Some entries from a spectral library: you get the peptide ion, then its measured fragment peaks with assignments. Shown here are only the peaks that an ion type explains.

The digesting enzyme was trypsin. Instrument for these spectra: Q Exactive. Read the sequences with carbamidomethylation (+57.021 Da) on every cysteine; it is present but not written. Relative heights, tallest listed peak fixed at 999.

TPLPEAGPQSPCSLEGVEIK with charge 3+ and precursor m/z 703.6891
(129.102, 240) y_1-18
(130.086, 219) y_1-17
(133.043, 104) imm(C(cam))
(147.113, 346) y_1
(157.097, 154) internal-GV
(171.113, 225) a_2
(199.108, 402) b_2
(226.119, 572) internal-PQ
(227.103, 241) internal-PE
(230.096, 395) internal-PC-28
(258.091, 423) internal-PC
(260.197, 394) y_2
(283.140, 170) internal-GPQ
(286.139, 178) internal-EGV
(298.140, 339) internal-PEA
(312.192, 366) b_3
(327.112, 109) internal-SPC-18
(345.123, 273) internal-SPC
(355.161, 274) internal-PEAG
(371.229, 326) y_3-18
(389.240, 218) y_3
(458.207, 117) internal-PCSL
(488.309, 96) y_4
(538.286, 180) b_5
(545.329, 569) y_5
(566.289, 614) y_10^2
(580.272, 214) internal-PEAGPQ
(587.250, 165) internal-PCSLE
(591.314, 121) b_6-18
(609.324, 220) b_6
(638.350, 128) a_7
(644.271, 132) internal-PCSLEG
(648.336, 440) b_7-18
(656.362, 123) y_6-18
(666.346, 999) b_7
(674.373, 369) y_6
(787.456, 389) y_7
(874.487, 749) y_8
(891.457, 363) b_9
(960.479, 129) b_10-18
(978.491, 298) b_10
(1034.518, 454) y_9
(1131.571, 839) y_10
(1218.599, 177) y_11
Probability: 99%

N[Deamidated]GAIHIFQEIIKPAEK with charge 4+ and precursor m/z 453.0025
(110.071, 361) imm(H)
(120.081, 336) imm(F)
(129.102, 974) y_1-18
(130.086, 285) y_1-17
(145.061, 213) a_2
(147.113, 215) y_1
(173.056, 141) b_2
(251.150, 364) internal-IH
(258.145, 134) y_2-18
(276.133, 149) internal-FQ
(298.140, 230) internal-PAE
(322.188, 146) internal-AIH
(426.236, 159) y_4-18
(444.246, 999) y_4
(484.947, 205) y_12^3
(494.237, 210) b_5
(565.329, 263) y_15^3
(572.341, 323) y_5
(601.844, 163) y_10^2
(685.427, 391) y_6
(1011.488, 203) b_9
Probability: 98%